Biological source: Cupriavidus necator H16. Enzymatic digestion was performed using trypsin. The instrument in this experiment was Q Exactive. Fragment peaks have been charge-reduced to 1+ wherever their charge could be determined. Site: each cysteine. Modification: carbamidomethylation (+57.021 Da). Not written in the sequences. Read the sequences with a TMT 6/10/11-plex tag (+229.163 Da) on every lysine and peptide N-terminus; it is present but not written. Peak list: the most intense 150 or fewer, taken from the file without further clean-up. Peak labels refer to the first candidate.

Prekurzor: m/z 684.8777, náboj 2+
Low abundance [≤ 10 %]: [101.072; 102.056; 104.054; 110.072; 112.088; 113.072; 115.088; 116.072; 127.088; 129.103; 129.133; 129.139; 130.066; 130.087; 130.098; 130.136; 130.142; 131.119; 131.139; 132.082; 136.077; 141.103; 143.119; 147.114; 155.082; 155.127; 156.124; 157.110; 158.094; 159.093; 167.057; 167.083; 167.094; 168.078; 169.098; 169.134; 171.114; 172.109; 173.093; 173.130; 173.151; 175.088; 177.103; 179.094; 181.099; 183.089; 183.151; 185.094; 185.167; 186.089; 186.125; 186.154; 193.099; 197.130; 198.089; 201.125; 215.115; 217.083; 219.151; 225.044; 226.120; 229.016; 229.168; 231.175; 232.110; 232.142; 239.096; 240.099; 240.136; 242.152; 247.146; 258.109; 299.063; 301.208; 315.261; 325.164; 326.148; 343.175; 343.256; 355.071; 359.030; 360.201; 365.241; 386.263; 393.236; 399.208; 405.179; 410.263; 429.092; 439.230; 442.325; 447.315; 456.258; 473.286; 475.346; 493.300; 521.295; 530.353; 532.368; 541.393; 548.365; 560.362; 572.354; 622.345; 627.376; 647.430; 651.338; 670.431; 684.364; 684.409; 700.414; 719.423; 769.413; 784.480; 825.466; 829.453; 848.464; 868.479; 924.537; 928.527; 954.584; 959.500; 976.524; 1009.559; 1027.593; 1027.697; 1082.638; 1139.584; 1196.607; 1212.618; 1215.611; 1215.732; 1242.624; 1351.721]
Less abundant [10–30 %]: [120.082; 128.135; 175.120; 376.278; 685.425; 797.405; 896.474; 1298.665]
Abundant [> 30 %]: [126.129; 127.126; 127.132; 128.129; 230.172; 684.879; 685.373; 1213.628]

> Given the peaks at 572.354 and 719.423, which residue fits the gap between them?
Gap: 147.069 | Match: phenylalanine (F) | Residue mass: 147.068

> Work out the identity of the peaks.
- 175.120: y1+ +R
- 232.142: y2+ +G
- 360.201: y3+ +Q
- 473.286: y4+ +L
- 572.354: y5+ +V
- 719.423: y6+ +F
- 848.464: y7+ +E
- 976.524: y8+ +Q
- 393.236: b1+ +Y
- 521.295: b2+ +Q
- 797.405: b4+ +EF
- 896.474: b5+ +V
- 1009.559: b6+ +L
- 157.110: y1-H2O+
- 158.094: y1-NH3+
- 215.115: y2-NH3+
- 343.175: y3-NH3+
- 456.258: y4-NH3+
- 959.500: y8-NH3+
- 365.241: a1+
- 493.300: a2+
- 622.345: a3+
- 769.413: a4+
- 868.479: a5+
- 684.879: prec++
- 405.179: QEF internal
- 101.072: Q immonium
- 102.056: E immonium
- 112.088: R-NH3 immonium
- 120.082: F immonium
- 136.077: Y immonium
- 230.172: intact tag
- 126.129: reporter
- 127.126: reporter
- 127.132: reporter
- 128.129: reporter
- 128.135: reporter
- 129.133: reporter
- 129.139: reporter
- 130.136: reporter
- 130.142: reporter
- 131.139: reporter
- 231.175: intact tag isotope

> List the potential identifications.
YQEFVLQGR, 99%

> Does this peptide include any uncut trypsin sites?
No, none.